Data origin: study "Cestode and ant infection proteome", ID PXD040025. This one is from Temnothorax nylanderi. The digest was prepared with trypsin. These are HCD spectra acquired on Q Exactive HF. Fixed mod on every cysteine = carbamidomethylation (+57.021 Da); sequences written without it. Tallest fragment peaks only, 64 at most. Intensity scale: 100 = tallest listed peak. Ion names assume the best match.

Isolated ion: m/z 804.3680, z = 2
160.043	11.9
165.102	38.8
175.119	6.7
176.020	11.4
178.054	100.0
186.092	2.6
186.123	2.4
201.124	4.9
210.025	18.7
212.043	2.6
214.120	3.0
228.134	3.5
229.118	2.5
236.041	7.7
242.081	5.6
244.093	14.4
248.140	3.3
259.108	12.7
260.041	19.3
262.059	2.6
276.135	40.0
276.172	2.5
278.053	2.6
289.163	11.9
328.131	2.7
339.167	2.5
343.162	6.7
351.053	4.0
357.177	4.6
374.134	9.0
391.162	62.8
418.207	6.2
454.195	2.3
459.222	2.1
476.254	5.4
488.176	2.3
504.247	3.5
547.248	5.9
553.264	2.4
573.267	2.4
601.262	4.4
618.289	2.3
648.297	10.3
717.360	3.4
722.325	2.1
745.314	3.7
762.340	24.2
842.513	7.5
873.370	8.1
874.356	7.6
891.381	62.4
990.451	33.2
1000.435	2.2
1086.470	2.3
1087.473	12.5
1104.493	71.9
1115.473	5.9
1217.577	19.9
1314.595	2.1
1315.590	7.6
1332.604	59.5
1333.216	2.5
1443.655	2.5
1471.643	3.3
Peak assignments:
175.119	y1
289.163	y2
418.207	y3
547.248	y4
648.297	y5
762.340	y6
891.381	y7
990.451	y8
1104.493	y9
1217.577	y10
1332.604	y11
276.135	b2
391.162	b3
504.247	b4
618.289	b5
717.360	b6
745.314	y6-NH3
873.370	y7-H2O
874.356	y7-NH3
1087.473	y9-NH3
1314.595	y11-H2O
1315.590	y11-NH3
722.325	y12-NH3++
259.108	b2-NH3
374.134	b3-NH3
601.262	b5-NH3
248.140	a2
476.254	a4
186.123	int. NV-CO
201.124	int. DI-CO
214.120	int. NV
228.134	int. IN
229.118	int. DI
244.093	int. QD
343.162	int. DIN
357.177	int. QDI
Potential peptides:
1. FQDINVENTEENR: very high
Chemical formula: C66H102N20O27 | Theoretical neutral mass: 1606.7223 Da | Explained intensity: 67% | Bonds covered: 11 of 12 | Observed mass: 1606.721 Da | Order not fixed by the main ion series: F1-Q2